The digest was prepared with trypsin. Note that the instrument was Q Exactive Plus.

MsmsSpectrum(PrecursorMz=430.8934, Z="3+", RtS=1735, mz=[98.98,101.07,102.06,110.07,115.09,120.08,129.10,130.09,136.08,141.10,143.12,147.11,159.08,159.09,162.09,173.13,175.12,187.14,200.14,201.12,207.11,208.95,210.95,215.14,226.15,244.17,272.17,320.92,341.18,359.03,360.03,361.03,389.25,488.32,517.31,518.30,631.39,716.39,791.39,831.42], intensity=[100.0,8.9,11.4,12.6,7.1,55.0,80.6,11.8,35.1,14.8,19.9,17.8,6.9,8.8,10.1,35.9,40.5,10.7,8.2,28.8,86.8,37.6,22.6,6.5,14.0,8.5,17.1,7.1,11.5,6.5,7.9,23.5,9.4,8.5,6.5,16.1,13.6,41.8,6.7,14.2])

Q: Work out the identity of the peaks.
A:
ion	m/z
y1	175.12
y3	389.25
y6	716.39
y7	831.42
a2	207.11
internal PKD	341.18
immonium E	102.06
immonium F	120.08

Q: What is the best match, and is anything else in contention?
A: SFPKDPTEITR, probability 99%

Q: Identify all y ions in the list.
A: y1, y3, y6 and y7.